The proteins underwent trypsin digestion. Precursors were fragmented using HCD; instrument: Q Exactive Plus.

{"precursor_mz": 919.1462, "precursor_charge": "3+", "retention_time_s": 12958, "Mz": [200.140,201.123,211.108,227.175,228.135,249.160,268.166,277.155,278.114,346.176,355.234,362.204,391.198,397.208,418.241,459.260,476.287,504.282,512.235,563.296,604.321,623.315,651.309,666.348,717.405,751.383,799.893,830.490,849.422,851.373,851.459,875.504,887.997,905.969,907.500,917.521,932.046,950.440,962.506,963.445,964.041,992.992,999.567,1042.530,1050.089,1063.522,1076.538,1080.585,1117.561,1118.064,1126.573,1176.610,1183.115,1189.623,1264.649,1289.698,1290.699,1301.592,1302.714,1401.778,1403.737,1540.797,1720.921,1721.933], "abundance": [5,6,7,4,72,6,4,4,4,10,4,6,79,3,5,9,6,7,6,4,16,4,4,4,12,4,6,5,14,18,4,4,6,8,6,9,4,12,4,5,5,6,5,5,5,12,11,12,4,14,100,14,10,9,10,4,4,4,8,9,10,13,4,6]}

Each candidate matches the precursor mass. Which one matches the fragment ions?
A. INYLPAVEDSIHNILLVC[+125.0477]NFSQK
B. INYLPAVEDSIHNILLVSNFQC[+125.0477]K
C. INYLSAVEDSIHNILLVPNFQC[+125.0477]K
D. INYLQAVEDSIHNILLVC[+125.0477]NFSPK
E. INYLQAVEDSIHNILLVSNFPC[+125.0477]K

Pick A, INYLPAVEDSIHNILLVC[+125.0477]NFSQK.

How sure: 99%
Peak identities:
200.14  a2
201.12  internal-SI
211.11  b2-NH3
227.18  internal-IL
228.14  b2
249.16  internal-YL-CO
268.17  internal-PAV
277.16  internal-YL
278.11  internal-NY
362.20  y3
391.20  b3
397.21  internal-PAVE
476.29  a4
504.28  b4
512.24  internal-PAVED
623.32  y5
851.37  y6
950.44  y7
992.99  y16^2
1042.53  y17^2
1063.52  y8
1117.56  y19-H2O^2
1118.06  y19-NH3^2
1126.57  y19^2
1176.61  y9
1183.12  y20^2
1264.65  y21^2
1289.70  y10
1290.70  y10 13C
1403.74  y11
1540.80  y12